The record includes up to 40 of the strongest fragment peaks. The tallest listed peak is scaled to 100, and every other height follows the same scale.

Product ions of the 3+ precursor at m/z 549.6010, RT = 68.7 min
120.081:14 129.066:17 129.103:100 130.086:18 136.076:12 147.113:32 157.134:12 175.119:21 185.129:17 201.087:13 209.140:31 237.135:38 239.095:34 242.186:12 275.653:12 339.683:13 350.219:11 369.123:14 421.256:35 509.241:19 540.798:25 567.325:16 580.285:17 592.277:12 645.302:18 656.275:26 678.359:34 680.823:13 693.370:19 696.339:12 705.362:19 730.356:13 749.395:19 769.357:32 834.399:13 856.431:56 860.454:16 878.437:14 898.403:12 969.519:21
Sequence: HVLAEQAELM[Oxidation]NM[Oxidation]TK
ID confidence: very strong, 99%
Modified residues: oxidation on M10 and oxidation on M12
Elemental formula: C68H115N19O24S2
Calculated mass: 1645.7804 Da
Precursor mass error: +0.5 ppm
Matched intensity: 56%
Bonds covered: 10 of 13
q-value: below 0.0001
Organism: Drosophila melanogaster
Assignments: 129.103 is y1-H2O+, 130.086 is y1-NH3+, 147.113 is y1+, 209.140 is a2+, 237.135 is b2+, 275.653 is b5++, 339.683 is b6++, 350.219 is b3+, 421.256 is b4+, 509.241 is y4+, 592.277 is y5-CH4SO+, 656.275 is y5+, 678.359 is b6+, 705.362 is y6-CH4SO+, 749.395 is b7+, 769.357 is y6+, 834.399 is y7-CH4SO+, 878.437 is b8+, 898.403 is y7+

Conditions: The sample was taken from Drosophila melanogaster. Recorded for this sample: strain: S2R+; material: cells; genotype: control knockdown (lacZ dsRNA). Protein cleavage by trypsin. Precursors were fragmented using HCD; instrument: Q Exactive Plus.